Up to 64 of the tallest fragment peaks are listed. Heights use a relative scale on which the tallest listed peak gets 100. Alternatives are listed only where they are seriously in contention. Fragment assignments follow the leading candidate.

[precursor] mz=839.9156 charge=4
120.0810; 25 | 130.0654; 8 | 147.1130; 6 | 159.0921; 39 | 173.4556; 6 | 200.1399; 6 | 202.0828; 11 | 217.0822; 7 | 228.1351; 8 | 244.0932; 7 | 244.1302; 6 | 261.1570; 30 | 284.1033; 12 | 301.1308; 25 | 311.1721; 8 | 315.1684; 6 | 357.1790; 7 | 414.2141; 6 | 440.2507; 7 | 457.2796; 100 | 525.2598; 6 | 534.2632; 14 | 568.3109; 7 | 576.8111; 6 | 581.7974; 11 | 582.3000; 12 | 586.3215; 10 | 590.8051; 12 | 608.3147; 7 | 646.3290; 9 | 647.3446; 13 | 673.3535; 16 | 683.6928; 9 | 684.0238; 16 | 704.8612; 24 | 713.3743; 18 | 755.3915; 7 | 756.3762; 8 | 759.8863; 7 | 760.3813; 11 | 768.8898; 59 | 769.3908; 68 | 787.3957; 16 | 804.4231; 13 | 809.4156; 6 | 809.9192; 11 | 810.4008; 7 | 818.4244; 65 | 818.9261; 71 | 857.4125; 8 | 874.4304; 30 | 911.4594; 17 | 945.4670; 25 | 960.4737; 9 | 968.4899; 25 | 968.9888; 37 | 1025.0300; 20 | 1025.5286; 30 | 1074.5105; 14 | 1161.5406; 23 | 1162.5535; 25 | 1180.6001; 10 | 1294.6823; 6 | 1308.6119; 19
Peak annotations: 147.1130 y1, 261.1570 y2, 457.2796 y4, 586.3215 y5, 673.3535 y6, 787.3957 y7, 874.4304 y8, 945.4670 y9, 1074.5105 y10, 1161.5406 y11, 1308.6119 y12, 202.0828 b2, 315.1684 b3, 534.2632 b9²⁺, 1180.6001 b10, 590.8051 b10²⁺, 647.3446 b11²⁺, 704.8612 b12²⁺, 768.8898 b13²⁺, 818.4244 b14²⁺, 911.4594 b15²⁺, 968.4899 b16²⁺, 1025.0300 b17²⁺, 683.6928 b17³⁺, 244.1302 y2-NH3, 440.2507 y4-NH3, 568.3109 y5-H2O, 769.3908 y7-H2O, 525.2598 b9-H2O²⁺, 581.7974 b10-H2O²⁺, 759.8863 b13-H2O²⁺, 760.3813 b13-NH3²⁺, 809.4156 b14-H2O²⁺, 809.9192 b14-NH3²⁺, 200.1399 int QV-CO, 217.0822 int ES, 228.1351 int QV, 244.0932 int NE, 301.1308 int WN, 311.1721 int PVN, 357.1790 int LDQ, 414.2141 int QVW, 120.0810 imm. F, 159.0921 imm. W, 582.3000 b10-H2O²⁺ iso1, 684.0238 b17³⁺ iso1, 818.9261 b14²⁺ iso1, 968.9888 b16²⁺ iso1, 1025.5286 b17²⁺ iso1, 1162.5535 y11 iso1
Top hit: NSLK[Carboxymethyl]VHNESILDQVWNIFSEASNSEPVNK, 65%

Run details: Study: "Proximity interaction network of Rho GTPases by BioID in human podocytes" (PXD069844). The sample was prepared from Homo sapiens. Recorded for this sample: material: immortalized podocytes, streptavidin pulldown; treatment: BioID bait Rac1; genotype: nucleotide-free mutant. The digestion used trypsin. Acquired on Orbitrap Fusion.